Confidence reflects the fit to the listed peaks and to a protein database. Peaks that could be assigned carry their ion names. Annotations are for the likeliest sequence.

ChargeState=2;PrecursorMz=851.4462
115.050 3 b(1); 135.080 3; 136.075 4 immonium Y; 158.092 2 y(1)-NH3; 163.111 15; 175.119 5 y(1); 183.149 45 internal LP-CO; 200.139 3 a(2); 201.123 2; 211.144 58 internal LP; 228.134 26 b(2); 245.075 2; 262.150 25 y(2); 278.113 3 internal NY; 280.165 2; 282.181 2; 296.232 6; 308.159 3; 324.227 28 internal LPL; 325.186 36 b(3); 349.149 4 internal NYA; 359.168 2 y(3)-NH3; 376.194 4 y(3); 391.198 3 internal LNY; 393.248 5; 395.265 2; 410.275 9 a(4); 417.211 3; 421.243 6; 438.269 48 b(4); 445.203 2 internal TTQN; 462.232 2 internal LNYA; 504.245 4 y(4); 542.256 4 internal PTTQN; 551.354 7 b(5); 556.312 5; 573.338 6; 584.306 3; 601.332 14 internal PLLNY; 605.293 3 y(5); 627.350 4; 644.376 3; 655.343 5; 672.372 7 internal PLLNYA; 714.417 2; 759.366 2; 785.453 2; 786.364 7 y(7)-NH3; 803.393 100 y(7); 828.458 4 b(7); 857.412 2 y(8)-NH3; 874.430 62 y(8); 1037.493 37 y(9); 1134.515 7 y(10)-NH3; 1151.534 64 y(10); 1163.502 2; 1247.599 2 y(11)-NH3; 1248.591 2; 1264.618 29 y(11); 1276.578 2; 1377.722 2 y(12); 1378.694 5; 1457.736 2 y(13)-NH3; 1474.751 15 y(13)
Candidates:
- [Carbamyl]-ALPLLNYAPTTQNSR | fairly high
Modifications: carbamylation on the N-terminus
Molecular formula: C74H120N22O24
Calculated mass: 1700.8846 Da
Precursor mass error: -4.0 ppm
Intensity explained: 88%
Bond coverage: 13 of 14
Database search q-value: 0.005
Taxon: Synechococcus elongatus
Precursor neutral mass: 1700.878 Da
Order not fixed by the main ion series: P9-T10

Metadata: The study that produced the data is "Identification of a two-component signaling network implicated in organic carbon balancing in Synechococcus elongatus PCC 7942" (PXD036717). organism=Synechococcus elongatus PCC 7942 = FACHB-805. Conditions of this sample: strain: PCC 7942; material: cells; genotype: sucrose export strain (CscB-SPS); extract: streptavidin-enriched biotinylated proteins; comparison: ManS-APEX2 bait versus parent strain without fusion. Digestion of the proteins employed trypsin. The mass spectrometer was Q Exactive. The peak lists were processed by MaxQuant, which moves fragments of known charge to their 1+ m/z.